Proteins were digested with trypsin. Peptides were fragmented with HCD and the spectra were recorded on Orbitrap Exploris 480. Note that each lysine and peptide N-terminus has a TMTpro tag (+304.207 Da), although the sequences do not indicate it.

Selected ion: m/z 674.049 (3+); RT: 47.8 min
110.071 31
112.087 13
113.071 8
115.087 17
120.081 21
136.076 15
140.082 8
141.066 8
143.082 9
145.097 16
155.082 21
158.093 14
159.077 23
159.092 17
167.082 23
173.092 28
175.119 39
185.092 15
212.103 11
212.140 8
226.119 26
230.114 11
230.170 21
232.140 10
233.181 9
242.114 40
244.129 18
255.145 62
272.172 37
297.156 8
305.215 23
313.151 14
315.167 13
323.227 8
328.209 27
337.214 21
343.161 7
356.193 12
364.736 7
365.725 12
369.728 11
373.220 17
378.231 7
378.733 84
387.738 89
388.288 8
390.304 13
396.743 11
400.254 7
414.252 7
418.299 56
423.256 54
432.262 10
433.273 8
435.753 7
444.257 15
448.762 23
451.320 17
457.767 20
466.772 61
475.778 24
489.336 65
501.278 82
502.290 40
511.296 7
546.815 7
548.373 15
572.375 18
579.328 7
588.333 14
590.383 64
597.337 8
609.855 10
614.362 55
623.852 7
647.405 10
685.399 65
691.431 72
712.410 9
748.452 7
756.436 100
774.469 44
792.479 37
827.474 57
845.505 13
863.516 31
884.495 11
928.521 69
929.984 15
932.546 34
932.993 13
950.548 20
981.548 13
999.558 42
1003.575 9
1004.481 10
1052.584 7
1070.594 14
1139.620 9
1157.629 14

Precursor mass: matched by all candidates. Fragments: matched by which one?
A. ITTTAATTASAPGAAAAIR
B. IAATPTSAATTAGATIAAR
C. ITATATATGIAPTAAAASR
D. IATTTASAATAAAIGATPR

D (IATTTASAATAAAIGATPR). Ion matches (b and y): 7 for A, 3 for B, 8 for C and 20 for D.

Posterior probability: 99%
Matched peaks: y1 (175.119) | y2 (272.172) | y3 (373.220) | y4 (444.257) | y5 (501.278) | y6 (614.362) | y7 (685.399) | y8 (756.436) | y9 (827.474) | y10 (928.521) | y11 (999.558) | y12 (1070.594) | y13 (1157.629) | b1 (418.299) | b2 (489.336) | b3 (590.383) | b4 (691.431) | b5 (792.479) | b6 (863.516) | b7 (950.548) | y1-17 (158.093) | y2-17 (255.145) | y3-17 (356.193) | y6-17 (597.337) | y11-18 (981.548) | y12-18 (1052.584) | y13-18 (1139.620) | b3-18 (572.375) | b5-18 (774.469) | b6-18 (845.505) | b7-18 (932.546) | b8-18 (1003.575) | a1 (390.304) | int AA-28 (115.087) | int AS-18 (141.066) | int AA (143.082) | int AT-28 (145.097) | int AT-18 (155.082) | int AS (159.077) | int AT (173.092) | int ASA-18 (212.103) | int AAT-18 (226.119) | int ASA (230.114) | int AAT (244.129) | int AATA (315.167) | imm(R-17) (112.087) | cleaved tag (305.215)